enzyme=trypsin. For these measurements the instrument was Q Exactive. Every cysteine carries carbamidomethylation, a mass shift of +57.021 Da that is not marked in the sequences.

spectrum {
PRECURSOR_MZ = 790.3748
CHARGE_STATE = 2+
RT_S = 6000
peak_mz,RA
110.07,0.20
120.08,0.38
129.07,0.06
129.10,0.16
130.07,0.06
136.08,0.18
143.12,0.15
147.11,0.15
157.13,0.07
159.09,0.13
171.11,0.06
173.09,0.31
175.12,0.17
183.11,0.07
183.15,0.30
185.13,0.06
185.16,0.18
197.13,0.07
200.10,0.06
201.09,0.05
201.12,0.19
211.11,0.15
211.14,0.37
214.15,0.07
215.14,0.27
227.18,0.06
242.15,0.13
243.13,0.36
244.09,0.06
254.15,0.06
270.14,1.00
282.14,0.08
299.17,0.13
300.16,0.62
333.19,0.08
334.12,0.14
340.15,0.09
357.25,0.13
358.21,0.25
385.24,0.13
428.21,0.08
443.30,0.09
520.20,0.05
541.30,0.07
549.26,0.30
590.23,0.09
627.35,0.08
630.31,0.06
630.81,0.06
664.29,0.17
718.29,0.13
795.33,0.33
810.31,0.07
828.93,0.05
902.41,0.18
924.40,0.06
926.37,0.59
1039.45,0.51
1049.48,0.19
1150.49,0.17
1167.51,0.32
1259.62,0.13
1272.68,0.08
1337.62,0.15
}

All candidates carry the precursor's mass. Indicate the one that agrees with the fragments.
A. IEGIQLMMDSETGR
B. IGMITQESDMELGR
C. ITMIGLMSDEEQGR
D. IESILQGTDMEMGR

A

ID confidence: 0.99
Marked peaks: 175.12 [y1]; 215.14 [a2]; 243.13 [b2]; 282.14 [b3-H2O]; 299.17 [int(GIQ)]; 300.16 [b3]; 333.19 [y3]; 428.21 [int(EGIQ)]; 541.30 [b5]; 549.26 [y5]; 664.29 [y6]; 795.33 [y7]; 926.37 [y8]; 1039.45 [y9]; 1150.49 [y10-NH3]; 1167.51 [y10]; 1337.62 [y12]